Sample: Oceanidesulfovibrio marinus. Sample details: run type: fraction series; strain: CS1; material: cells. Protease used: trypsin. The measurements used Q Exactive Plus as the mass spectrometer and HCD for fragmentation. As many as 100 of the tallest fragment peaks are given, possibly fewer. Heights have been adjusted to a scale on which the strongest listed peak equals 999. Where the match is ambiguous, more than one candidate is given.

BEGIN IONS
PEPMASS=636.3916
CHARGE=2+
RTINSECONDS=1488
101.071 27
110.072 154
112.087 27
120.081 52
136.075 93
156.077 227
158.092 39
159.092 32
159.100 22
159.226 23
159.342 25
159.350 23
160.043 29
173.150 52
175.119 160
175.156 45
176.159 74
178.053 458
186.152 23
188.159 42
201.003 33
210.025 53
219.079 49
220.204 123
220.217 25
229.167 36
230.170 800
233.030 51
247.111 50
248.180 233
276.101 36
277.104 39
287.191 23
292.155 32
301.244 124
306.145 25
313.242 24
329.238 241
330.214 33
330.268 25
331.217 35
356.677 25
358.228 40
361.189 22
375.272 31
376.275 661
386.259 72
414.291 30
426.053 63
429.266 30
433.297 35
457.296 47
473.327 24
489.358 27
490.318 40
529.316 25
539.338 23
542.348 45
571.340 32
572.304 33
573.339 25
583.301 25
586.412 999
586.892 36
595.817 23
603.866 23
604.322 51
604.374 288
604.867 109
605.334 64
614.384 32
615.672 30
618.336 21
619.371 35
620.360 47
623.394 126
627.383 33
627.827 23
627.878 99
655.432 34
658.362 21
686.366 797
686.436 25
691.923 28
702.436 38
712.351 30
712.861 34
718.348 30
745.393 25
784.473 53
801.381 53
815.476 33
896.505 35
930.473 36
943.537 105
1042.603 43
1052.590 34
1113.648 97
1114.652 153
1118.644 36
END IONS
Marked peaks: 376.275 (y1 +K(tmt)), 489.358 (y2 +I), 586.412 (y3 +P), 815.476 (y5 +ND), 943.537 (y7 +GA), 329.238 (b1 +(tmt)-V), 386.259 (b2 +G), 457.296 (b3 +A), 571.340 (b4 +N), 686.366 (b5 +D), 896.505 (b7 +PI), 301.244 (a1), 627.383 (parent-H2O++), 627.878 (parent-NH3++), 230.170 (cleaved tag)
Proposed peptides:
  (tmt)-VGANDPIK(tmt) (confident, 99%)
Chemical formula: C51[13C]8H100N12[15N]2O16
Precursor mass error: +2.8 ppm
Bonds covered: 7 of 7
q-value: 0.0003
Precursor neutral mass: 1270.769 Da